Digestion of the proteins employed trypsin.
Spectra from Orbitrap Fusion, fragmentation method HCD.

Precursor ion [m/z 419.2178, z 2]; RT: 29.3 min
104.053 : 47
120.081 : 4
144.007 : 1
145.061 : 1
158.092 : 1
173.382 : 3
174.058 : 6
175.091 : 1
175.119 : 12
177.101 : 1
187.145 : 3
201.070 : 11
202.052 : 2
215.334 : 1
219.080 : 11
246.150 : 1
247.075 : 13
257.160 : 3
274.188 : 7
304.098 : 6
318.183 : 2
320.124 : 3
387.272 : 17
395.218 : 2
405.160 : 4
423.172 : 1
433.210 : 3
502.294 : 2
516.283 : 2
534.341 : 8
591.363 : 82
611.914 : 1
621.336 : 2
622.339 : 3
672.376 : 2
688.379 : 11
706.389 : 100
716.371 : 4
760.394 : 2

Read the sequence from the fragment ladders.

The 2+ precursor at m/z 419.2178 corresponds to a neutral mass of 836.421 Da.

Reading from the C-terminal end, the y series starts at water plus a proton (19.018):
y1 175.119: +156.101 = R
y2 274.188: +99.069 = V
y3 387.272: +113.084 = L/I
y4 534.341: +147.069 = F
y5 591.363: +57.022 = G
y6 706.389: +115.026 = D
From the final y ion to the whole peptide (MH+): 131.04 = M

The b-ion series, read from the N-terminus, with a start of 1.007 (one proton):
b2 247.075: +246.068 = a gap that may be D + M (this step gives no order)
b3 304.098: +57.023 = G

MDGFLVR is the matched peptide, and its calculated mass is 836.421 Da. Note that the steps do not separate L from I.

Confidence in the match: 0.99
Peak labels:
imm(M)	104.053
imm(F)	120.081
y1-NH3	158.092
y1	175.119
a2	219.080
b2	247.075
y2-NH3	257.160
y2	274.188
b3	304.098
internal GFL	318.183
internal DGF	320.124
y3	387.272
internal DGFL	433.210
y4	534.341
y5	591.363
y6-H2O	688.379
y6	706.389